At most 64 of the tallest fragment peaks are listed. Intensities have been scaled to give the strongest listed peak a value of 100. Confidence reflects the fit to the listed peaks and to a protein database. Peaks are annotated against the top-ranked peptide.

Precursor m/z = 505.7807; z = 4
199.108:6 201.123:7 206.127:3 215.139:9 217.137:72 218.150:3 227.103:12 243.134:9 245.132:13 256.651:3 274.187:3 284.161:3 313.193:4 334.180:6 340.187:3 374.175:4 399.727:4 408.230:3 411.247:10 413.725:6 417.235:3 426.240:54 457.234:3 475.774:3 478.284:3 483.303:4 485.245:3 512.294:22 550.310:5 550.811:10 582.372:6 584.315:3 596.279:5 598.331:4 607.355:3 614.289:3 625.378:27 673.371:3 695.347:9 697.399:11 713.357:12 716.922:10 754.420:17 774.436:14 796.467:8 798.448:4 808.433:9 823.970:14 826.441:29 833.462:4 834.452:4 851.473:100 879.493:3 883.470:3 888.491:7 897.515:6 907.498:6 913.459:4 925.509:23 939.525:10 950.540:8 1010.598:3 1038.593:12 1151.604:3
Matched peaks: y2+ = 274.187 | y3+ = 411.247 | y3++ = 206.127 | y4+ = 512.294 | y4++ = 256.651 | y5+ = 625.378 | y5++ = 313.193 | y6+ = 754.420 | y7+ = 851.473 | y7++ = 426.240 | y8+ = 950.540 | y8++ = 475.774 | y12++ = 716.922 | y12+++ = 478.284 | y13++ = 774.436 | y14++ = 823.970 | y15++ = 888.491 | b2+ = 245.132 | b3+ = 374.175 | y7-H2O+ = 833.462 | y7-NH3+ = 834.452 | y7-H2O++ = 417.235 | y15-H2O++ = 879.493 | a2+ = 217.137 | internal PE-CO = 199.108 | internal LT = 215.139 | internal PE = 227.103 | internal LE = 243.134 | internal PEL = 340.187 | internal NRVI = 483.303 | internal VDNR = 485.245
Proposed peptide: MLEVDNRVIVPELTHVR - 99%
Modifications: none
Elemental formula: C88H150N26O26S
Precursor mass error: +0.1 ppm
Bonds covered: 11 of 16
Organism: Chaetomium thermophilum
Precursor neutral mass: 2019.094 Da

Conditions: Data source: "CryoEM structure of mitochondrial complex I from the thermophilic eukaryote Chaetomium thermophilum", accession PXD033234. Species of origin: Thermochaetoides thermophila. Conditions of this sample: material: purified mitochondrial complex I. Digest: trypsin. Fragmentation by HCD; spectra measured on Orbitrap Fusion Lumos.